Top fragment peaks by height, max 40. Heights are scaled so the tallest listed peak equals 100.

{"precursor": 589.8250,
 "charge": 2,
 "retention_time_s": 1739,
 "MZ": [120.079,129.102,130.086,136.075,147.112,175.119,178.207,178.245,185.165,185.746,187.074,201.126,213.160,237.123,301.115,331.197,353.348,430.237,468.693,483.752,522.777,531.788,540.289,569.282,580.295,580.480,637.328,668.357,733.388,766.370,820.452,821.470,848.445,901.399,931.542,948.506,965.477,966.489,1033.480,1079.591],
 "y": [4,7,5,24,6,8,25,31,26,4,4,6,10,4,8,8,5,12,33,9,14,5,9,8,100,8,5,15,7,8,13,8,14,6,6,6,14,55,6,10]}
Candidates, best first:
* VLSLEGAGVPSK and a sodium ion in place of a proton (+21.982 Da), position not fixed by the fragments: 40%
Peak labels: 147.112 = y1+; 331.197 = y3+; 766.370 = y8+; 966.489 = y10+; 483.752 = y10++; 540.289 = y11++; 213.160 = b2+; 848.445 = b9+; 129.102 = y1-H2O+; 130.086 = y1-NH3+; 185.165 = a2+; 820.452 = a9+

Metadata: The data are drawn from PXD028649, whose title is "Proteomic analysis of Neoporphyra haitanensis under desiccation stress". Taxon: Pyropia haitanensis. The study asks how the intertidal red alga Neoporphyra haitanensis responds at the protein level to desiccation and rehydration cycling. Thalli were air-dried to set relative water contents and then rehydrated. These runs compare fully hydrated thalli with thalli dried to 5% relative water content, using label-free proteomics. Sample conditions: material: thalli; treatment: hydrated (control). Protease used: trypsin. Fragmentation was carried out by HCD, with Orbitrap Fusion Lumos as the instrument.